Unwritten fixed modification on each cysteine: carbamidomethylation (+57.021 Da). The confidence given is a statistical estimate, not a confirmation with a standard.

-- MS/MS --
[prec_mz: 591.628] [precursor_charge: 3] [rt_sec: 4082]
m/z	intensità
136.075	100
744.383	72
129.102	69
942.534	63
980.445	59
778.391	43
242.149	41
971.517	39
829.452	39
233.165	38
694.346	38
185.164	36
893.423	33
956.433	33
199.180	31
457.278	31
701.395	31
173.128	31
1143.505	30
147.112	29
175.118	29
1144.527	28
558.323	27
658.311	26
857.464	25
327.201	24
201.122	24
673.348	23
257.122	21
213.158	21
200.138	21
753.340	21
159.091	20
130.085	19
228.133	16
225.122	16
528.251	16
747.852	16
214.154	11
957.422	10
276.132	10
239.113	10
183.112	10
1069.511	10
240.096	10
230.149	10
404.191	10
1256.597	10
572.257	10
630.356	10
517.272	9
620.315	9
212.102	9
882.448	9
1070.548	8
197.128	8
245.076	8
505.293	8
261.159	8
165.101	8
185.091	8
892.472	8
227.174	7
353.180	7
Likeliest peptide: LFQQIYSDGTDETKK, probability 0.99
PTMs: none | Chemical formula: C78H121N19O28 | Calculated monoisotopic mass: 1771.8628 Da | Share of listed intensity explained: 34% | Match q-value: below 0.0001 | Organism: Mytilus edulis | Observed mass: 1771.862 Da | Residues the ladder does not order: L1-F2, G9-T10, E12-K14
Matched peaks: 147.112 y1, 505.293 y4, 620.315 y5, 778.391 y7, 893.423 y8, 980.445 y9, 1143.505 y10, 572.257 y10^2+, 1256.597 y11, 261.159 b2, 517.272 b4, 630.356 b5, 129.102 y1-18, 130.085 y1-17, 747.852 y13-18^2+, 233.165 a2, 404.191 internal FQQ, 136.075 immonium Y
Likely co-fragmented peptide: VLNIADTPNVK (2+), giving 213.158 b2, 327.201 b3, 558.323 y5, 673.348 y6, 744.383 y7, 857.464 y8

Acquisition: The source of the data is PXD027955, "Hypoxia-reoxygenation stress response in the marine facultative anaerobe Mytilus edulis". The analysed material came from Mytilus edulis. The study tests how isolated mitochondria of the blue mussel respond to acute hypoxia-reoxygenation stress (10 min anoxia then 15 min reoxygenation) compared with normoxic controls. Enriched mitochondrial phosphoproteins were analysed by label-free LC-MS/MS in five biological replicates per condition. The sample: material: digestive gland mitochondria; extract: phosphoprotein enrichment; treatment: normoxic control. Enzyme: trypsin. The mass spectrometer was Q Exactive.